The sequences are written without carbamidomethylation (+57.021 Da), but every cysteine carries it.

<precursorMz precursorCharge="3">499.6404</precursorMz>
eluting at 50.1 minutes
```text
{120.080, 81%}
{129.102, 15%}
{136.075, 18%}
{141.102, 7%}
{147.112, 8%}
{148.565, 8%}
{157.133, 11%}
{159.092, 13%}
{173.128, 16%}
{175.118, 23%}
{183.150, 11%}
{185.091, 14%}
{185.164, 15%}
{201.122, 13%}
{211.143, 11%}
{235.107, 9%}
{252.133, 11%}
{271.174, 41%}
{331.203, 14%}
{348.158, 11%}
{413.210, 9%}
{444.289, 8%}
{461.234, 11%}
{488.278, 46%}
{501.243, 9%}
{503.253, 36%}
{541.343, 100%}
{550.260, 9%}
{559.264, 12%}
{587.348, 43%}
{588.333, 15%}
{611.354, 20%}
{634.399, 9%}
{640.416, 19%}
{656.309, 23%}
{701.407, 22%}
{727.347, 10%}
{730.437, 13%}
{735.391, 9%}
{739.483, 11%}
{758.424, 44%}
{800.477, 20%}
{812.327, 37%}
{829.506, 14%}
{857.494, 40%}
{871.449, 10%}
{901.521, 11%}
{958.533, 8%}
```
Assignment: RLGAVGGFVVPIVGR (almost certain)
Elemental formula: C69H117N21O16
Mass error: +0.4 ppm
Backbone bonds with an ion: 7 of 14
From protein: RING-type domain-containing protein (CELE_T20F5.6, P91482)
Organism: Caenorhabditis elegans
Precursor neutral mass: 1495.899 Da
Residues whose order the peaks leave open: R1-G7, V13-G14
Peaks accounted for: 541.343 -> y5 | 120.080 -> immonium F | 758.424 -> b8 | 271.174 -> y5^2 | 857.494 -> b9 | 175.118 -> y1 | 611.354 -> b7 | 640.416 -> y6 | 331.203 -> y3 | 739.483 -> y7 | 183.150 -> int. PI-CO | 211.143 -> int. PI | 444.289 -> y4

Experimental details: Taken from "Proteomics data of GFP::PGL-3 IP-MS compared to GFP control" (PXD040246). The sample is from Caenorhabditis elegans. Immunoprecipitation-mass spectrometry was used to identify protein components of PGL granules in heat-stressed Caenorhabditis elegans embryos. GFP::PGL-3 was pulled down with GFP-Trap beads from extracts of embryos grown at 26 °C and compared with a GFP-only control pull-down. Proteolysis: trypsin. Which instrument and fragmentation? Orbitrap Exploris 480 and HCD.